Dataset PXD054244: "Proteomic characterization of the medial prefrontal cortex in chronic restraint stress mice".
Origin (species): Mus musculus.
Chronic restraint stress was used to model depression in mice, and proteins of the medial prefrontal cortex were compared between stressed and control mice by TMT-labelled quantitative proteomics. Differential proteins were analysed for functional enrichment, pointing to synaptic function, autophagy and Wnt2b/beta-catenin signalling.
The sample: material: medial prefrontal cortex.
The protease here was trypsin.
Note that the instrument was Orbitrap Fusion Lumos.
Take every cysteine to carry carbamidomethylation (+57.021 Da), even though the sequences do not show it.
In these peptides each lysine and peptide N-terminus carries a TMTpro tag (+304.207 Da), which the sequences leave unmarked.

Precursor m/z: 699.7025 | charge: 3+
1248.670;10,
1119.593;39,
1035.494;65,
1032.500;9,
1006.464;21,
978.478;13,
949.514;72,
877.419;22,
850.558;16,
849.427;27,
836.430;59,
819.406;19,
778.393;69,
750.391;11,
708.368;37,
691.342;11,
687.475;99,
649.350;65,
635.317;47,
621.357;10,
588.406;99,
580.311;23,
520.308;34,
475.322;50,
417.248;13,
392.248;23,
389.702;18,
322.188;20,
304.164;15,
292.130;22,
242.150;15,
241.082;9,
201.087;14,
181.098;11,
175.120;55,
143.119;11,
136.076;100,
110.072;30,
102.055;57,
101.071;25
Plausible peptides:
1. SQEEAEGILQQYIER, 0.99
PTMs: only the fixed ones
Elemental formula: C84[13C]7H146N22[15N]2O32
Monoisotopic mass: 2096.0711 Da
Precursor error: +7.0 ppm
Matched intensity: 62%
Cleavages seen: 14 of 14
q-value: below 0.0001
From protein: LIM and calponin homology domains-containing protein 1 (Limch1, Q3UH68)
Position in protein: 435-449
Taxon: Mus musculus
Measured neutral mass: 2096.086 Da
Residues whose order the peaks leave open: none
Marked peaks: 101.071 Q immonium, 102.055 E immonium, 136.076 Y immonium, 175.120 y1, 201.087 int(EA), 242.150 int(LQ), 292.130 int(QY), 304.164 y2, 392.248 b1, 417.248 y3, 520.308 b2, 580.311 y4, 621.357 a3, 649.350 b3, 691.342 y5-NH3, 708.368 y5, 778.393 b4, 819.406 y6-NH3, 836.430 y6, 849.427 b5, 949.514 y7, 978.478 b6, 1035.494 b7, 1248.670 y10
Likely also present: GLIVYQLENQPSEFR [z=3] - 322.188 y2, 475.322 b2, 588.406 b3, 635.317 y5, 687.475 b4, 877.419 y7, 1006.464 y8